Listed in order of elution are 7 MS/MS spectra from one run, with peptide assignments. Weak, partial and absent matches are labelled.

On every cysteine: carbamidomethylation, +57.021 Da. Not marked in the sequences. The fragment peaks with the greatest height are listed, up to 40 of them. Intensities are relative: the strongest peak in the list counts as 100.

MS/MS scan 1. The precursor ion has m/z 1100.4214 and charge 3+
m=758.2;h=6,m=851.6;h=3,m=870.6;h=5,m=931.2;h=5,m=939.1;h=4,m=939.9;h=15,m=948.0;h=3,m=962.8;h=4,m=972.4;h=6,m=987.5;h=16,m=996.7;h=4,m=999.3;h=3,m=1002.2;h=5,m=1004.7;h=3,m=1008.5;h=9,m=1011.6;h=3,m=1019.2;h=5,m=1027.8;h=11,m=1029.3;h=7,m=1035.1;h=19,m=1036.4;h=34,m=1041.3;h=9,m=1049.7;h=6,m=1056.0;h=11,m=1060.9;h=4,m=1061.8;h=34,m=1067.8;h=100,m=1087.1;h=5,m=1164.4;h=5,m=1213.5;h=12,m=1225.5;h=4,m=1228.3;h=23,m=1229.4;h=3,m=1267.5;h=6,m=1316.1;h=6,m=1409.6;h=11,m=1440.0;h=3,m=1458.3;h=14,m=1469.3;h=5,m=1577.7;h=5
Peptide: no confident match
Neutral mass: 3298.242 Da

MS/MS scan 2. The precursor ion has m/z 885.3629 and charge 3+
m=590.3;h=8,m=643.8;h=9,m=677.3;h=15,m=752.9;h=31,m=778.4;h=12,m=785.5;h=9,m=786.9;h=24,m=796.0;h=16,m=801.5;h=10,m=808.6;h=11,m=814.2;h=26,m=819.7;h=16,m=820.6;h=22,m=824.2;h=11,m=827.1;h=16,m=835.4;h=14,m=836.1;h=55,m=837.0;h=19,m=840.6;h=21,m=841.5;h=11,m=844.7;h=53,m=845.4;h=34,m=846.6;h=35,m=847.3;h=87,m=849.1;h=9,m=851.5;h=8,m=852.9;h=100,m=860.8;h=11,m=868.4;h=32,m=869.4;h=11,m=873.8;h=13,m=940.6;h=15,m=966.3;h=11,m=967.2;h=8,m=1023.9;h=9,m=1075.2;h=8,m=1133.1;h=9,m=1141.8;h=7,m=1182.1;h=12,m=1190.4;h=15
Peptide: IATQS(+79.97)QRTPPGS(+79.97)PSS(+79.97)ELSAEDQK, less likely, 15%; alternatively IAT(+79.97)QSQRTPPGS(+79.97)PSS(+79.97)ELSAEDQK, less likely, 10%; alternatively IATQS(+79.97)QRTPPGS(+79.97)PS(+79.97)SELSAEDQK, less likely, 10%; alternatively IATQSQRT(+79.97)PPGS(+79.97)PSS(+79.97)ELSAEDQK, less likely, 10%; alternatively anything else, about even, 55%
The doubt is over which residue is modified.
Neutral mass: 2653.067 Da
Labelled peaks, taking the likeliest candidate:
m=590.3;h=8 y5,m=643.8;h=9 none,m=677.3;h=15 y6,m=752.9;h=31 none,m=778.4;h=12 none,m=785.5;h=9 none,m=786.9;h=24 none,m=796.0;h=16 none,m=801.5;h=10 none,m=808.6;h=11 none,m=814.2;h=26 none,m=819.7;h=16 none,m=820.6;h=22 none,m=824.2;h=11 y21^3+,m=827.1;h=16 none,m=835.4;h=14 none,m=836.1;h=55 none,m=837.0;h=19 none,m=840.6;h=21 none,m=841.5;h=11 none,m=844.7;h=53 y15^2+,m=845.4;h=34 none,m=846.6;h=35 y16-H3PO4^2+,m=847.3;h=87 none,m=849.1;h=9 none,m=851.5;h=8 none,m=852.9;h=100 precursor-H3PO4^3+,m=860.8;h=11 none,m=868.4;h=32 b15^2+ or b8-H3PO4,m=869.4;h=11 none,m=873.8;h=13 none,m=940.6;h=15 b17-H3PO4^2+,m=966.3;h=11 b8,m=967.2;h=8 b8 13C,m=1023.9;h=9 b18-H2O^2+,m=1075.2;h=8 none,m=1133.1;h=9 b20^2+,m=1141.8;h=7 b21-H3PO4^2+,m=1182.1;h=12 none,m=1190.4;h=15 b21^2+

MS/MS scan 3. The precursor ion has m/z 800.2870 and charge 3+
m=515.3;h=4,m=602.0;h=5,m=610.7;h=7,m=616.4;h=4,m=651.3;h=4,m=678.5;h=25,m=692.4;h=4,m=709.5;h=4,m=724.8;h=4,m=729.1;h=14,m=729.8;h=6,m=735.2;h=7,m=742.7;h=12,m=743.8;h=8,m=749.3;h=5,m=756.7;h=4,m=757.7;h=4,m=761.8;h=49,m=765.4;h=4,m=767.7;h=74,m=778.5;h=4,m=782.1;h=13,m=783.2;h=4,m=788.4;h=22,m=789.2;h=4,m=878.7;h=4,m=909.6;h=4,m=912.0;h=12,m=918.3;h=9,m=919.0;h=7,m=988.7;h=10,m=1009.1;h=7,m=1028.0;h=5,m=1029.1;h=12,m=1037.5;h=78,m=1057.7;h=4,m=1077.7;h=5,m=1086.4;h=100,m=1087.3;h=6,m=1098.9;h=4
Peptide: NIGYES(+79.97)AS(+79.97)VSS(+79.97)TCEPCKNR, less likely, 15%; alternatively NIGY(+79.97)ES(+79.97)ASVSS(+79.97)TCEPCKNR, less likely, 10%; alternatively NIGYESAS(+79.97)VS(+79.97)S(+79.97)TCEPCKNR, less likely, 10%; alternatively NIGYES(+79.97)ASVS(+79.97)S(+79.97)TCEPCKNR, less likely, 5%; alternatively anything else, about even, 60%
The doubt is over which residue is modified.
Neutral mass: 2397.839 Da
Labelled peaks, taking the likeliest candidate:
m=515.3;h=4 none,m=602.0;h=5 none,m=610.7;h=7 none,m=616.4;h=4 y9^2+,m=651.3;h=4 none,m=678.5;h=25 none,m=692.4;h=4 none,m=709.5;h=4 y11^2+,m=724.8;h=4 none,m=729.1;h=14 none,m=729.8;h=6 none,m=735.2;h=7 none,m=742.7;h=12 none,m=743.8;h=8 none,m=749.3;h=5 none,m=756.7;h=4 none,m=757.7;h=4 none,m=761.8;h=49 none,m=765.4;h=4 none,m=767.7;h=74 precursor-H3PO4^3+,m=778.5;h=4 none,m=782.1;h=13 none,m=783.2;h=4 none,m=788.4;h=22 none,m=789.2;h=4 none,m=878.7;h=4 none,m=909.6;h=4 none,m=912.0;h=12 y14^2+ or b15^2+,m=918.3;h=9 none,m=919.0;h=7 none,m=988.7;h=10 none,m=1009.1;h=7 none,m=1028.0;h=5 none,m=1029.1;h=12 none,m=1037.5;h=78 y17-H3PO4^2+,m=1057.7;h=4 none,m=1077.7;h=5 none,m=1086.4;h=100 y17^2+,m=1087.3;h=6 none,m=1098.9;h=4 none

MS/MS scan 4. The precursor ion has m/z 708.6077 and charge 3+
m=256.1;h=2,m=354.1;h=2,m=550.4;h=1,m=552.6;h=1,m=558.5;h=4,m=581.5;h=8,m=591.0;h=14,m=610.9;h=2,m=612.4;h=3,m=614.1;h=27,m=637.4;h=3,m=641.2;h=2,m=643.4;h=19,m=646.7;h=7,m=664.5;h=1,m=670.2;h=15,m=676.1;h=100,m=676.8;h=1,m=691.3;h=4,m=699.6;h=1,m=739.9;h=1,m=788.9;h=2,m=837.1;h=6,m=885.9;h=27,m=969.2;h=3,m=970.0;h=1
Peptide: DAS(+79.97)PPGS(+79.97)EPEIDRSS(+79.97)AIR, about even, 45%; alternatively DAS(+79.97)PPGS(+79.97)EPEIDRS(+79.97)SAIR, about even, 40%
The doubt is over which residue is modified.
Neutral mass: 2122.801 Da
Labelled peaks, taking the likeliest candidate:
m=256.1;h=2 b3-H3PO4,m=354.1;h=2 none,m=550.4;h=1 none,m=552.6;h=1 none,m=558.5;h=4 none,m=581.5;h=8 none,m=591.0;h=14 y15^3+,m=610.9;h=2 none,m=612.4;h=3 none,m=614.1;h=27 y16-H3PO4^3+,m=637.4;h=3 none,m=641.2;h=2 none,m=643.4;h=19 none,m=646.7;h=7 y16^3+,m=664.5;h=1 none,m=670.2;h=15 none,m=676.1;h=100 precursor-H3PO4^3+,m=676.8;h=1 none,m=691.3;h=4 none,m=699.6;h=1 none,m=739.9;h=1 none,m=788.9;h=2 none,m=837.1;h=6 y15-H3PO4^2+,m=885.9;h=27 y15^2+,m=969.2;h=3 y16^2+,m=970.0;h=1 none

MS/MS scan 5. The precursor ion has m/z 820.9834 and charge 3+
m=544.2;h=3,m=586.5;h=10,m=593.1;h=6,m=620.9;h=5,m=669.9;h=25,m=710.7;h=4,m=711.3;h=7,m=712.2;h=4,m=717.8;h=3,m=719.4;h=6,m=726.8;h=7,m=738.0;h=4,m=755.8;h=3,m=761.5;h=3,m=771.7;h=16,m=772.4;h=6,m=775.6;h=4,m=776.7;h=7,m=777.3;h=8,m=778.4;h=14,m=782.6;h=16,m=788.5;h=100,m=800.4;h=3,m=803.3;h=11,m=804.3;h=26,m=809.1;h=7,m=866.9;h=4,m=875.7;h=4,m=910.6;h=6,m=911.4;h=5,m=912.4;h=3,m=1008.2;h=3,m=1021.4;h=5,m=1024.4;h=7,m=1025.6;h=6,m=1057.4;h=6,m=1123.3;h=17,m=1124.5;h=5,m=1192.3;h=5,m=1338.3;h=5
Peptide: RSS(+79.97)PDDGNDVS(+79.97)PYSLS(+79.97)PVSNK, about even, 60%; alternatively RS(+79.97)SPDDGNDVS(+79.97)PYSLS(+79.97)PVSNK, less likely, 15%; alternatively anything else, less likely, 25%
The doubt is over which residue is modified.
Neutral mass: 2459.928 Da
Labelled peaks, taking the likeliest candidate:
m=544.2;h=3 y5,m=586.5;h=10 y10^2+,m=593.1;h=6 none,m=620.9;h=5 y11-H3PO4^2+,m=669.9;h=25 y11^2+,m=710.7;h=4 none,m=711.3;h=7 y6,m=712.2;h=4 none,m=717.8;h=3 none,m=719.4;h=6 y12^2+,m=726.8;h=7 b13-H3PO4^2+,m=738.0;h=4 none,m=755.8;h=3 none,m=761.5;h=3 none,m=771.7;h=16 none,m=772.4;h=6 none,m=775.6;h=4 none,m=776.7;h=7 y13^2+,m=777.3;h=8 none,m=778.4;h=14 b7-NH3,m=782.6;h=16 none,m=788.5;h=100 precursor-H3PO4^3+,m=800.4;h=3 none,m=803.3;h=11 none,m=804.3;h=26 none,m=809.1;h=7 none,m=866.9;h=4 none,m=875.7;h=4 b15^2+,m=910.6;h=6 b16-H3PO4^2+,m=911.4;h=5 none,m=912.4;h=3 none,m=1008.2;h=3 none,m=1021.4;h=5 none,m=1024.4;h=7 b9,m=1025.6;h=6 b9 13C,m=1057.4;h=6 none,m=1123.3;h=17 b10,m=1124.5;h=5 b10 13C,m=1192.3;h=5 b11-H3PO4,m=1338.3;h=5 none

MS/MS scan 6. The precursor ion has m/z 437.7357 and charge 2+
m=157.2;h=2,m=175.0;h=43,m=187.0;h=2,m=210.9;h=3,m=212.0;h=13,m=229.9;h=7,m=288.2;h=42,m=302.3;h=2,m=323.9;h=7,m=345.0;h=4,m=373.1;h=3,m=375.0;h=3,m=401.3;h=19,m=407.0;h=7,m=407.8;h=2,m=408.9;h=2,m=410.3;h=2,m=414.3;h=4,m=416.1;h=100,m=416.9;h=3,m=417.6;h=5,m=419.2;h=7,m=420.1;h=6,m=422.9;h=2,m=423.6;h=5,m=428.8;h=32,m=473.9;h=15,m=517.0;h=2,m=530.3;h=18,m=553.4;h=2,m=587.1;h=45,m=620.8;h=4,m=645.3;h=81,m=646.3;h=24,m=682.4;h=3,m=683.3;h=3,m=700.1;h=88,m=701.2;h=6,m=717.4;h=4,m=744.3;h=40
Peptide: (+43.01)-SVDEIIR, highly likely, 90%
Modifications: carbamylation on the N-terminus; Elemental formula: C36H63N11O14; Neutral mass: 873.457 Da; Residues whose order the peaks leave open: none
Labelled peaks:
m=157.2;h=2 none,m=175.0;h=43 y1,m=187.0;h=2 none,m=210.9;h=3 none,m=212.0;h=13 b2-H2O,m=229.9;h=7 b2,m=288.2;h=42 y2,m=302.3;h=2 none,m=323.9;h=7 none,m=345.0;h=4 b3,m=373.1;h=3 none,m=375.0;h=3 none,m=401.3;h=19 y3,m=407.0;h=7 none,m=407.8;h=2 none,m=408.9;h=2 none,m=410.3;h=2 none,m=414.3;h=4 none,m=416.1;h=100 none,m=416.9;h=3 none,m=417.6;h=5 none,m=419.2;h=7 none,m=420.1;h=6 none,m=422.9;h=2 none,m=423.6;h=5 none,m=428.8;h=32 precursor-H2O^2+,m=473.9;h=15 b4,m=517.0;h=2 none,m=530.3;h=18 y4,m=553.4;h=2 none,m=587.1;h=45 b5,m=620.8;h=4 none,m=645.3;h=81 y5,m=646.3;h=24 y5 13C,m=682.4;h=3 none,m=683.3;h=3 none,m=700.1;h=88 b6,m=701.2;h=6 b6 13C,m=717.4;h=4 none,m=744.3;h=40 y6

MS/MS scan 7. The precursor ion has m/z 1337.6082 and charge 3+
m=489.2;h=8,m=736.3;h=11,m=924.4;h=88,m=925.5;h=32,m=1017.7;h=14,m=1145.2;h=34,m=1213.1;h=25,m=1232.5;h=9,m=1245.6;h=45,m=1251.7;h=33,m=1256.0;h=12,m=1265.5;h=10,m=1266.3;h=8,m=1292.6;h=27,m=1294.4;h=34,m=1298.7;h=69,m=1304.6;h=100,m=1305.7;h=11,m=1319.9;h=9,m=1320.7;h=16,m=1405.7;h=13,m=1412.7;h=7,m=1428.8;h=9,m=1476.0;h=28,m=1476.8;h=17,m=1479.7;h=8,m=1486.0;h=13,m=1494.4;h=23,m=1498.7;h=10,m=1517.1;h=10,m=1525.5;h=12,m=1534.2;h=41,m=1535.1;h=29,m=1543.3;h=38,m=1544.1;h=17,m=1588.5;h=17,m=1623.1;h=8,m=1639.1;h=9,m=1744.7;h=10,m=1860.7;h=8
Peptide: GAEPS(+79.97)PGGTPQPSRPGS(+79.97)PTGPPEVITEDTQPPQLGQER selected as M+2, about even, 60%; alternatively GAEPS(+79.97)PGGTPQPS(+79.97)RPGSPTGPPEVITEDTQPPQLGQER selected as M+2, less likely, 20%; alternatively anything else, less likely, 20%
The doubt is over which residue is modified.
Neutral mass: 4009.803 Da (M+2 peak)
Labelled peaks, taking the likeliest candidate:
m=489.2;h=8 y4,m=736.3;h=11 b9-H3PO4,m=924.4;h=88 y8,m=925.5;h=32 y8 13C,m=1017.7;h=14 y18^2+,m=1145.2;h=34 y21^2+,m=1213.1;h=25 none,m=1232.5;h=9 none,m=1245.6;h=45 none,m=1251.7;h=33 none,m=1256.0;h=12 b25^2+,m=1265.5;h=10 none,m=1266.3;h=8 none,m=1292.6;h=27 none,m=1294.4;h=34 y36^3+,m=1298.7;h=69 none,m=1304.6;h=100 precursor-H3PO4^3+,m=1305.7;h=11 none,m=1319.9;h=9 none,m=1320.7;h=16 none,m=1405.7;h=13 none,m=1412.7;h=7 none,m=1428.8;h=9 b28^2+,m=1476.0;h=28 y27^2+,m=1476.8;h=17 none,m=1479.7;h=8 none,m=1486.0;h=13 none,m=1494.4;h=23 b30-H3PO4^2+,m=1498.7;h=10 y13,m=1517.1;h=10 none,m=1525.5;h=12 none,m=1534.2;h=41 b30-H2O^2+,m=1535.1;h=29 none,m=1543.3;h=38 b30^2+,m=1544.1;h=17 none,m=1588.5;h=17 y29^2+,m=1623.1;h=8 none,m=1639.1;h=9 y30^2+,m=1744.7;h=10 y33^2+,m=1860.7;h=8 none

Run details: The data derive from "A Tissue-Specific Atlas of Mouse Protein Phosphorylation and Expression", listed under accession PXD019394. Origin (species): Mus musculus. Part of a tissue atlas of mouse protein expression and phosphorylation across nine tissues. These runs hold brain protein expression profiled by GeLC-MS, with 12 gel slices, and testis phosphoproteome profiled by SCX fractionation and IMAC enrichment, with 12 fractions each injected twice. Experimental condition: run type: fraction series; material: testis; extract: phosphopeptides, SCX-IMAC enrichment; fraction: 3. Proteolytic enzyme: trypsin. MS/MS on LTQ Orbitrap, fragmentation by CID. Fragment tolerance: 0.5 m/z.